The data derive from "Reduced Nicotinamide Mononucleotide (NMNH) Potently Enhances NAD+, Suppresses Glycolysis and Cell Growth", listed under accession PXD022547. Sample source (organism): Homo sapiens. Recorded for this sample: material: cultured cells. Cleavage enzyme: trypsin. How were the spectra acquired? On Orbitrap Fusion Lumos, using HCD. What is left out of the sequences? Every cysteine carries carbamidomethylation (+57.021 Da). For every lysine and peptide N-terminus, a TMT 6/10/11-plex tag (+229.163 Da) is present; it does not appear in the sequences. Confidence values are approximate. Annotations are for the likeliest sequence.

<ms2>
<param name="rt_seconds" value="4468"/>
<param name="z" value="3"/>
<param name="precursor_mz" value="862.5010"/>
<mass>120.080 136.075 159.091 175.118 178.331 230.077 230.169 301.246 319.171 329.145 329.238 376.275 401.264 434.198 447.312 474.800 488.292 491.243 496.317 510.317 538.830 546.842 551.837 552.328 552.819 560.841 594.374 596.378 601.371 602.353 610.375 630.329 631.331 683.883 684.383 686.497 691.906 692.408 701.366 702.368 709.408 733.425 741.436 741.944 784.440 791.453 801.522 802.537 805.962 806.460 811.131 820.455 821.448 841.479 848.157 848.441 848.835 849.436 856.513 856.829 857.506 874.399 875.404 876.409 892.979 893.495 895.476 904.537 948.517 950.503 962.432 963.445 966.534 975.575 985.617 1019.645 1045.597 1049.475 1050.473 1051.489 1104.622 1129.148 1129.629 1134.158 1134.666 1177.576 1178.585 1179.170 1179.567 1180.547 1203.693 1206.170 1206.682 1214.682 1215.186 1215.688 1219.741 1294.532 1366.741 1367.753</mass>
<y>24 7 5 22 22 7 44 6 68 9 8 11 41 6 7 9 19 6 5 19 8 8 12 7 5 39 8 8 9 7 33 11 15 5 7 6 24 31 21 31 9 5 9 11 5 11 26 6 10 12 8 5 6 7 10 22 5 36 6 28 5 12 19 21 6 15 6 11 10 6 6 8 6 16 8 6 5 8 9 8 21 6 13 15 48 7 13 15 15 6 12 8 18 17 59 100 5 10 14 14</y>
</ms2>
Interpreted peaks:
ion	m/z
y1 +R	175.118
y3 +SG	319.171
y4 +D	434.198
y5 +K	791.453
y6 +I	904.537
y7 +A	975.575
y7++	488.292
y8 +E	1104.622
y8++	552.819
y9 +V	1203.693
y9++	602.353
y10 +Y	1366.741
y10++	683.883
y14++	892.979
y15++ +D	950.503
y16++ +K	1129.148
b1 +V	329.238
b2 +K	686.497
b3 +D	801.522
b3++	401.264
b4++ +F	474.800
b5++ +A	510.317
b6++ +T	560.841
b7 +V	1219.741
b7++	610.375
b8++ +Y	691.906
b9++ +V	741.436
b10++ +E	805.962
b11++ +A	841.479
b14++ +IKD	1134.158
b6-H2O++	551.837
b6-NH3++	552.328
b7-H2O++	601.371
a1	301.246
p-NH3+++	856.829
immonium F	120.080
immonium Y	136.075
tag ion	230.169
y10++ 13C	684.383
b8++ 13C	692.408
b9++ 13C	741.944
b10++ 13C	806.460
y10 13C	1367.753
Suggested sequence: VKDFATVYVEAIKDSGR (99%)
Formula: C109[13C]12H196N25[15N]3O33
Monoisotopic mass: 2584.4833 Da
Error: -0.8 ppm
Matched intensity: 47%
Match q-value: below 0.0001
Measured neutral mass: 2584.481 Da